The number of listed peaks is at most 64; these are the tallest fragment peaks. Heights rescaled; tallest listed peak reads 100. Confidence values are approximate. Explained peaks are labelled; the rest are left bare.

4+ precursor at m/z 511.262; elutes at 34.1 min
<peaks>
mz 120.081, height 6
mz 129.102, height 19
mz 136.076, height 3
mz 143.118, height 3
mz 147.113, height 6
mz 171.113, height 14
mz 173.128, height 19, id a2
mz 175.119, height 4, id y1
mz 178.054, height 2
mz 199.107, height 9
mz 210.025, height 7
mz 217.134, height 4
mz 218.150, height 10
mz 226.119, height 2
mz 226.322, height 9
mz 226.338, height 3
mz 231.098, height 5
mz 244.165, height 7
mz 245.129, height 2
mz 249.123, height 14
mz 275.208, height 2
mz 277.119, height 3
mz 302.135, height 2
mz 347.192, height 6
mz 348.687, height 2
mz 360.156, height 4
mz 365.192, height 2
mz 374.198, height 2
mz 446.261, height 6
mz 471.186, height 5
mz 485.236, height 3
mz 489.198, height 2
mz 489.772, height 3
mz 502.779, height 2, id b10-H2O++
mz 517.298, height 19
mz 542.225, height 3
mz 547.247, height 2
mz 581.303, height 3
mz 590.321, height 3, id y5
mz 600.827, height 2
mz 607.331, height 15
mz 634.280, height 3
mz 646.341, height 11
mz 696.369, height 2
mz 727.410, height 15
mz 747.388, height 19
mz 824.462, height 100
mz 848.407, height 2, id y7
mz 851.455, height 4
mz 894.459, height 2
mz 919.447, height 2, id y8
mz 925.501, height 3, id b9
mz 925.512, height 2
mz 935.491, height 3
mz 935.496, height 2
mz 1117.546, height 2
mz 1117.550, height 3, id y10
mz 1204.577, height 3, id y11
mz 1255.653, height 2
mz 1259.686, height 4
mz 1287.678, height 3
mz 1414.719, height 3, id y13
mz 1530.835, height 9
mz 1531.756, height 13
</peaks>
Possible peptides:
  SLSDPKPLSPTAEESAKER, probability 0.90
PTMs: none
Chemical formula: C86H144N24O33
Monoisotopic mass: 2041.0328 Da
Bond coverage: 7 of 18
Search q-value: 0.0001
Protein: Protein bassoon (Bsn, O88778)
Position in protein: 2843-2861
Organism: Rattus norvegicus
Stretches of unproven order: S1-K6, P7-L8, P10-T11, S15-E18

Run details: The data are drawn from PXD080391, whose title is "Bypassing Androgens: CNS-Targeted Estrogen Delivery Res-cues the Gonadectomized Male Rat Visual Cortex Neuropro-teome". The sample was sourced from Rattus norvegicus. Conditions of this sample: strain: Brown Norway; material: visual cortex. The digest was prepared with trypsin. Source instrument: Orbitrap Exploris 480.